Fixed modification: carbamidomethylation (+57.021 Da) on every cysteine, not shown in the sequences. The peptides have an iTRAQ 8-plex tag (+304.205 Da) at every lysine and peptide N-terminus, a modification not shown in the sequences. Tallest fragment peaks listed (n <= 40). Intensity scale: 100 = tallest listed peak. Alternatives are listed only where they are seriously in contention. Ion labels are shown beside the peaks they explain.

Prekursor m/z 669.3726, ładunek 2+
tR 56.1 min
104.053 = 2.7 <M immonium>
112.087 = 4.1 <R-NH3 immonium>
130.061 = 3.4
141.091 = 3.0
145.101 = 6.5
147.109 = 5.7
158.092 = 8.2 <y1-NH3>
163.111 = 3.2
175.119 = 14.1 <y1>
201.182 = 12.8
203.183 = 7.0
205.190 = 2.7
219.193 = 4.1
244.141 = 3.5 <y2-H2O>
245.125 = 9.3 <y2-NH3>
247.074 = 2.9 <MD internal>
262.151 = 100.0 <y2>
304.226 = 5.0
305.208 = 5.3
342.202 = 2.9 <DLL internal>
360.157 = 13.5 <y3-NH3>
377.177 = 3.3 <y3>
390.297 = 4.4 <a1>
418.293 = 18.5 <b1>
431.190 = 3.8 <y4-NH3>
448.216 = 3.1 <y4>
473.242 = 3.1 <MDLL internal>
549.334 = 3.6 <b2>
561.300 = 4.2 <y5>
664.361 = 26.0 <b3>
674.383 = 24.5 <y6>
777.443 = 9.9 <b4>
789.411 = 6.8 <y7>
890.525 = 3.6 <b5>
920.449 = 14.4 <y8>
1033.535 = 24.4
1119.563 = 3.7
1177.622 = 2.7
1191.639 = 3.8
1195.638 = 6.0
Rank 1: LMDLLADSR
Reliability: 99%
PTMs: only the fixed ones
Molecular formula: C50[13C]7H100N15[15N]O18S
Calculated monoisotopic mass: 1336.7327 Da
Mass error: -1.6 ppm
Precursor neutral mass: 1336.731 Da

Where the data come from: Sample: Capra hircus. Sample details: strain: Anhui white goat; material: ovary; itraq mix: prepubertal and pubertal ovaries. The digest was prepared with trypsin. Instrument of acquisition: Q Exactive HF.